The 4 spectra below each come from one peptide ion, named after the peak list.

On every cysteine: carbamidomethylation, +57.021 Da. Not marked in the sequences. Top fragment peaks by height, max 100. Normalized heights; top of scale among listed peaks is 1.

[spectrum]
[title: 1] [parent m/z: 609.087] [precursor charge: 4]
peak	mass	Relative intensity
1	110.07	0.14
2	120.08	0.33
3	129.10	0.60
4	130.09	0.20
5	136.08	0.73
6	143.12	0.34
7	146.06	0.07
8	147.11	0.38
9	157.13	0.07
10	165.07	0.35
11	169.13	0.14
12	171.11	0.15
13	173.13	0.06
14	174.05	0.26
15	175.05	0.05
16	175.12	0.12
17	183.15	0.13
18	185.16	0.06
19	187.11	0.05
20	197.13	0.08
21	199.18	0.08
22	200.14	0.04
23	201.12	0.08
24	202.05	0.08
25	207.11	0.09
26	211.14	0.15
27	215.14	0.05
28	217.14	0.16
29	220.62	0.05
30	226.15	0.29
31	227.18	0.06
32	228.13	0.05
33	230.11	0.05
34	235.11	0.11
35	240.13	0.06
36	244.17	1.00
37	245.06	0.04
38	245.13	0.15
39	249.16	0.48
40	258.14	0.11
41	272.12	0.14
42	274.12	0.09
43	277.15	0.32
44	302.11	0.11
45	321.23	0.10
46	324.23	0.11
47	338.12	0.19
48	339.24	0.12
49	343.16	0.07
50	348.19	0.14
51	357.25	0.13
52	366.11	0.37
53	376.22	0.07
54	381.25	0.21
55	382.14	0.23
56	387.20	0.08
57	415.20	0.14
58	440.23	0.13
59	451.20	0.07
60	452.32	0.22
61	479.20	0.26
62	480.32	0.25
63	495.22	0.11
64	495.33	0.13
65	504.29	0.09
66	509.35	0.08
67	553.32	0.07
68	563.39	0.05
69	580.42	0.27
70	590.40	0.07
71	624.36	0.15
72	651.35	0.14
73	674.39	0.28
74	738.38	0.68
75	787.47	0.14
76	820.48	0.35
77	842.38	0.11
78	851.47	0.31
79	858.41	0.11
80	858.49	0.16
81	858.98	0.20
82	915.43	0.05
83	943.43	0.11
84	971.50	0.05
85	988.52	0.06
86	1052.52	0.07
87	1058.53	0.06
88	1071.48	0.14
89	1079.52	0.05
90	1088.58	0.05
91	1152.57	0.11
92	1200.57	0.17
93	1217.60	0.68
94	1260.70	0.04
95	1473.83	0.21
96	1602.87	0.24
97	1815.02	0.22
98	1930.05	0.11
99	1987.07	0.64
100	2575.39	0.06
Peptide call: IYAVGDVLEGRPELTPVAIHAGR
Reliability: 99%
Monoisotopic mass: 2432.3176 Da
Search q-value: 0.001
Order not fixed by the main ion series: I1-Y2, V7-L8, G10-R11, P12-T15, P16-V17, H20-G22
Peak identities: [(175.12, "y_1 +R"), (440.23, "y_4 +HAG"), (220.62, "y_4^2"), (553.32, "y_5 +I"), (624.36, "y_6 +A"), (820.48, "y_8 +PV"), (1260.70, "y_12"), (1473.83, "y_14 +GR"), (1602.87, "y_15 +E"), (1815.02, "y_17 +VL"), (1930.05, "y_18 +D"), (1987.07, "y_19 +G"), (277.15, "b_2 +IY"), (348.19, "b_3 +A"), (504.29, "b_5 +VG"), (249.16, "a_2"), (228.13, "int AVG"), (272.12, "int VGD"), (343.16, "int AVGD"), (381.25, "int PVAI"), (110.07, "Imm-H"), (136.08, "Imm-Y")]

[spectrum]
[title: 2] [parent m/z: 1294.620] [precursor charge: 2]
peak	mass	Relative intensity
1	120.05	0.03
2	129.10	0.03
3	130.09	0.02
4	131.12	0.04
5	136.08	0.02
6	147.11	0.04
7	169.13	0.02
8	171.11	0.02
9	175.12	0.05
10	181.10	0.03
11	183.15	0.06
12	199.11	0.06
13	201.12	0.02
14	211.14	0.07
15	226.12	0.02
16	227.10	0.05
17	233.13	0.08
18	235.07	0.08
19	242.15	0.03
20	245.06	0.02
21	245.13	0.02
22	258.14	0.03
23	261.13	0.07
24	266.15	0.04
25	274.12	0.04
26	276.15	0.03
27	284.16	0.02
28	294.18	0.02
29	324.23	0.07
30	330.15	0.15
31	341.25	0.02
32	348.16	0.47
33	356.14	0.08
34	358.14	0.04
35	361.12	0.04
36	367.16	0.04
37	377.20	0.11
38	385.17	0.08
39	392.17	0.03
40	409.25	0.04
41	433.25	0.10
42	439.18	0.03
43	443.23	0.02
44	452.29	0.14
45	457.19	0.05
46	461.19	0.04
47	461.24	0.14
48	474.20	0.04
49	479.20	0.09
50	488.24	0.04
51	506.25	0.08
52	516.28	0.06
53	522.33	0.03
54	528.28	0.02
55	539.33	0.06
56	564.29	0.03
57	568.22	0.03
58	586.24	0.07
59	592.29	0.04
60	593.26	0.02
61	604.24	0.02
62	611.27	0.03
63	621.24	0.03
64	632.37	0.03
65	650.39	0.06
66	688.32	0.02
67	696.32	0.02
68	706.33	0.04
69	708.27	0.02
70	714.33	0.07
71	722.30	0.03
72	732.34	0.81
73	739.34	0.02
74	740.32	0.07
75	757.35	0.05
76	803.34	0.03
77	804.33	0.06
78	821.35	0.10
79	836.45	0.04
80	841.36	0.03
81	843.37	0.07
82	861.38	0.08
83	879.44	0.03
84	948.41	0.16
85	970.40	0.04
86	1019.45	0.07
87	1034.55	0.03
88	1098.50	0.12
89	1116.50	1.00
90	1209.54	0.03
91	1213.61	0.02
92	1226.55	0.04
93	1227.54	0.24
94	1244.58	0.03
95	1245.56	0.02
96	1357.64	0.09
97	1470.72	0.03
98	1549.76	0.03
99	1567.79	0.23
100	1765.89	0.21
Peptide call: LSM(ox)IMNDPTPLLQPASEPEETEK with an M+2 precursor
Reliability: 99%
Monoisotopic mass: 2585.2241 Da
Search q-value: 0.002
Order not fixed by the main ion series: L1-S2, P8-T9, L12-Q13, P18-E19
Peak identities: [(147.11, "y_1 +K"), (276.15, "y_2 +E"), (377.20, "y_3 +T"), (506.25, "y_4 +E"), (732.34, "y_6 +PE"), (861.38, "y_7 +E"), (948.41, "y_8 +S"), (1357.64, "y_12"), (1765.89, "y_16"), (201.12, "b_2 +LS"), (348.16, "b_3 +M(ox)"), (461.24, "b_4 +I"), (592.29, "b_5 +M"), (706.33, "b_6 +N"), (821.35, "b_7 +D"), (1019.45, "b_9 +PT"), (1116.50, "b_10 +P"), (1470.72, "b_13 +LLQ"), (1567.79, "b_14 +P"), (129.10, "y_1-H2O"), (130.09, "y_1-NH3"), (258.14, "y_2-H2O"), (488.24, "y_4-H2O"), (714.33, "y_6-H2O"), (843.37, "y_7-H2O"), (1226.55, "y_11-H2O"), (1227.54, "y_11-NH3"), (284.16, "b_3-CH4SO"), (330.15, "b_3-H2O"), (443.23, "b_4-H2O"), (688.32, "b_6-H2O"), (757.35, "b_7-CH4SO"), (803.34, "b_7-H2O"), (804.33, "b_7-NH3"), (1098.50, "b_10-H2O"), (433.25, "a_4"), (564.29, "a_5"), (171.11, "int PT-CO"), (181.10, "int PT-H2O"), (183.15, "int PL-CO"), (199.11, "int PT"), (211.14, "int PL"), (226.12, "int QP"), (227.10, "int EP"), (233.13, "int M(ox)I-CO"), (235.07, "int SM(ox)"), (242.15, "int LQ"), (245.13, "int IM"), (261.13, "int M(ox)I"), (324.23, "int PLL"), (356.14, "int EPE"), (361.12, "int MND"), (385.17, "int PASE"), (392.17, "int M(ox)IM"), (409.25, "int PTPL"), (452.29, "int PLLQ"), (457.19, "int PEET"), (474.20, "int IMND"), (479.20, "int SM(ox)IM"), (522.33, "int PTPLL"), (586.24, "int PEETE"), (611.27, "int PASEPE"), (650.39, "int PTPLLQ")]

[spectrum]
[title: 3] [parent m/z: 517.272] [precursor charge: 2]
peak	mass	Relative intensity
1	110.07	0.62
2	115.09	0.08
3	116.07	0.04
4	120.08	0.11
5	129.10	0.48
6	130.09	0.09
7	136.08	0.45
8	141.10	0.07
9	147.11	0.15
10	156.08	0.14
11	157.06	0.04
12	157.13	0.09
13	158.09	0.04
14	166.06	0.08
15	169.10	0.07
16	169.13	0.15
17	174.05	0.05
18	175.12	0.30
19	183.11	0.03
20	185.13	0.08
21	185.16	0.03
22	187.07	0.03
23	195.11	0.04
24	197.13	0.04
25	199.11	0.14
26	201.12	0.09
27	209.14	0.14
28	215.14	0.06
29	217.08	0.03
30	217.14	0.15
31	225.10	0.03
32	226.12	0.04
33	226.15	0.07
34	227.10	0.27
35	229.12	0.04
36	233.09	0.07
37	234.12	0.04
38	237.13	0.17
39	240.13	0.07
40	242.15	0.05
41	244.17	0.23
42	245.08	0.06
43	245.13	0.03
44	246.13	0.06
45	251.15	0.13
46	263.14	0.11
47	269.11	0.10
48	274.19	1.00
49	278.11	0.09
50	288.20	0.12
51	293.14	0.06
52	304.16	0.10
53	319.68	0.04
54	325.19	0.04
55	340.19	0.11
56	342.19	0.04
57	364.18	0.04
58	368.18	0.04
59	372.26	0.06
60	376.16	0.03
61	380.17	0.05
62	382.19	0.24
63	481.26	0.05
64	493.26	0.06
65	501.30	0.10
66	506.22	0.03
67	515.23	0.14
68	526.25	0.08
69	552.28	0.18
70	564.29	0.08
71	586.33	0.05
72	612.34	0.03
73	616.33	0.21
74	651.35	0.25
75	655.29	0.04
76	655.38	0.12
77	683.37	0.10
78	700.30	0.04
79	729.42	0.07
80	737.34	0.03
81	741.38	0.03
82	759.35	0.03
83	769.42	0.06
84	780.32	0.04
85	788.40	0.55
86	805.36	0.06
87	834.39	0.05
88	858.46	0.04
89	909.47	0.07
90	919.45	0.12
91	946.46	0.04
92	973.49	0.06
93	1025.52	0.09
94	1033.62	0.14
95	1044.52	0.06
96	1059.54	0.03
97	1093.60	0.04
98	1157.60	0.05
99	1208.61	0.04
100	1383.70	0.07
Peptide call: IMHVYDVR with an M+1 precursor
Reliability: 99%
Monoisotopic mass: 1031.5222 Da
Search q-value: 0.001
Order not fixed by the main ion series: Y5-D6
Peak identities: [(175.12, "y_1 +R"), (274.19, "y_2 +V"), (552.28, "y_4 +YD"), (651.35, "y_5 +V"), (788.40, "y_6 +H"), (919.45, "y_7 +M"), (245.13, "b_2 +IM"), (382.19, "b_3 +H"), (481.26, "b_4 +V"), (759.35, "b_6 +YD"), (158.09, "y_1-NH3"), (364.18, "b_3-H2O"), (217.14, "a_2"), (368.18, "int MHV"), (515.23, "int HVYD"), (110.07, "Imm-H"), (136.08, "Imm-Y")]

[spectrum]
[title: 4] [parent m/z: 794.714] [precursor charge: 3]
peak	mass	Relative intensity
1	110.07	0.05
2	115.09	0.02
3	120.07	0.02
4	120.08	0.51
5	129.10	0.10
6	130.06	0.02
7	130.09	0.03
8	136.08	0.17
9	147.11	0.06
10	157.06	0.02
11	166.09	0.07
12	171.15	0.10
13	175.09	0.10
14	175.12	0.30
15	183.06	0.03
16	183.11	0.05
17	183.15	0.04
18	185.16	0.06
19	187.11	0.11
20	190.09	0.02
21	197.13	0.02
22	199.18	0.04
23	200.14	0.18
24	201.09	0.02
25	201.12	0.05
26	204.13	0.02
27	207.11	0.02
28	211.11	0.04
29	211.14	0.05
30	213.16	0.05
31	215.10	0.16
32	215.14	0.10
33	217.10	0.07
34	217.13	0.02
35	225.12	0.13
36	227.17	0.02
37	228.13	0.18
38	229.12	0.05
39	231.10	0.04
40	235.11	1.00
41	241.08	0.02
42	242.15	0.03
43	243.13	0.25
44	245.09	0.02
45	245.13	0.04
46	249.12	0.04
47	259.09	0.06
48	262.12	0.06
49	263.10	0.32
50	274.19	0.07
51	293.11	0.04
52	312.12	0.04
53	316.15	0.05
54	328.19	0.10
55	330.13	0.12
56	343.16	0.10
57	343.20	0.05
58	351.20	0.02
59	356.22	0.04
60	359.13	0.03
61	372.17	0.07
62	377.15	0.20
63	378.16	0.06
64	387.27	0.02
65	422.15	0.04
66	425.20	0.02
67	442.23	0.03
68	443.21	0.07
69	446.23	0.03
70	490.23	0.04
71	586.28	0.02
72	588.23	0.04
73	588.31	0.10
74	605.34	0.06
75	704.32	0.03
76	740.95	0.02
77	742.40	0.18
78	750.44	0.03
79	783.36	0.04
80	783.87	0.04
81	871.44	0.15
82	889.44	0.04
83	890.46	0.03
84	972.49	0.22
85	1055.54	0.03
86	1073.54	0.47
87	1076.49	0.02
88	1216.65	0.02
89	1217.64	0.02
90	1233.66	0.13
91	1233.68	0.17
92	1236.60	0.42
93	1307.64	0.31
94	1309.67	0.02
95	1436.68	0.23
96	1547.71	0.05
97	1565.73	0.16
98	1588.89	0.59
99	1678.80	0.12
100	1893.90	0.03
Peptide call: DFNLDVLEEAYTTEHW(diox)LVR
Reliability: 90%
Monoisotopic mass: 2381.1176 Da
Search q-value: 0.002
Order not fixed by the main ion series: D1-F2
Peak identities: [(175.12, "y_1 +R"), (274.19, "y_2 +V"), (387.27, "y_3 +L"), (605.34, "y_4 +W(diox)"), (742.40, "y_5 +H"), (871.44, "y_6 +E"), (972.49, "y_7 +T"), (1073.54, "y_8 +T"), (1236.60, "y_9 +Y"), (1307.64, "y_10 +A"), (1436.68, "y_11 +E"), (1565.73, "y_12 +E"), (1678.80, "y_13 +L"), (889.44, "y_14^2 +V"), (263.10, "b_2 +DF"), (377.15, "b_3 +N"), (490.23, "b_4 +L"), (704.32, "b_6 +DV"), (588.31, "y_4-NH3"), (1055.54, "y_8-H2O"), (1547.71, "y_12-H2O"), (245.09, "b_2-H2O"), (359.13, "b_3-H2O"), (588.23, "b_5-NH3"), (235.11, "a_2"), (185.16, "int VL-CO"), (187.11, "int DV-CO"), (200.14, "int NL-CO"), (201.09, "int EA"), (201.12, "int LD-CO"), (213.16, "int VL"), (215.10, "int DV"), (215.14, "int LE-CO"), (225.12, "int LE-H2O"), (228.13, "int NL"), (229.12, "int LD"), (231.10, "int TE"), (241.08, "int EE-H2O"), (243.13, "int LE"), (259.09, "int EE"), (262.12, "int FN"), (312.12, "int EEA-H2O"), (328.19, "int LDV"), (330.13, "int EEA"), (343.16, "int NLD"), (372.17, "int LEE"), (442.23, "int NLDV"), (443.21, "int LEEA"), (110.07, "Imm-H"), (120.08, "Imm-F"), (136.08, "Imm-Y")]

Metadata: Species listed for the study: Spodoptera frugiperda and Trichoplusia ni. Digestion protease: trypsin. Fragments with a clear isotope pattern were recalculated as singly charged ions.